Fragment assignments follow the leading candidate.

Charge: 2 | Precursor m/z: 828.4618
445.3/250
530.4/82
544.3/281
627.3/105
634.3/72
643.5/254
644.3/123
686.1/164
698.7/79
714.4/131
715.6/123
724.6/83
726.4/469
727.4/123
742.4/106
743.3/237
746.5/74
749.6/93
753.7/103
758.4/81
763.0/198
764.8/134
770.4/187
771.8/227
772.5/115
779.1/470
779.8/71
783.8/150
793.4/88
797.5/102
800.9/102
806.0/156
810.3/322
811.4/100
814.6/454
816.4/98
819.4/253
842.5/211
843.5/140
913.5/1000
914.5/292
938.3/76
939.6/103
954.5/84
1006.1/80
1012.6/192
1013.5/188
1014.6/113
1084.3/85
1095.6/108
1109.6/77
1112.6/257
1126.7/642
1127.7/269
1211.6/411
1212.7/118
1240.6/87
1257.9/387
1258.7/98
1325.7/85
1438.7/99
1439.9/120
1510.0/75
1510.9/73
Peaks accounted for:
y4 445.3
y5 +V 544.3
y6 +V 643.5
y7 +A 714.4
y8 +Q 842.5
y9 +A 913.5
y10 +V 1012.6
y11 +N 1126.7
y12 +M 1257.9
y13 2+ +L 686.1
y14 2+ +L 742.4
b6 644.3
b7 +V 743.3
b8 +A 814.6
b11 +QAV 1112.6
b12 +V 1211.6
b13 +N 1325.7
b14 +L 1438.7
y11-NH3 1109.6
b6-NH3 627.3
b7-NH3 726.4
b8-NH3 797.5
b11-NH3 1095.6
p-H2O 2+ 819.4
b7-NH3 isotope 727.4
y8 isotope 843.5
y9 isotope 914.5
y11 isotope 1127.7
b12 isotope 1212.7
y12 isotope 1258.7
Proposed sequence: DGLLMNVAQAVVNLAK [confident]
Monoisotopic mass: 1654.9076 Da | Mass error: +0.9 ppm | Bond coverage: 13 of 15 | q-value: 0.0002 | Source protein: glutamate--cysteine ligase (KP509_14G075400, A0A8T2TBB2) | Residues: 450-465 | Species: Ceratopteris richardii | Precursor neutral mass: 1654.909 Da

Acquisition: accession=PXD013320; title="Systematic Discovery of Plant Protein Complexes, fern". Organism: Ceratopteris richardii. Experimental condition: run type: fraction series; material: frond extract; extract: native extract, size exclusion chromatography. Proteolysis: trypsin. Run on Orbitrap Fusion. Fragment tolerance: 0.5 m/z.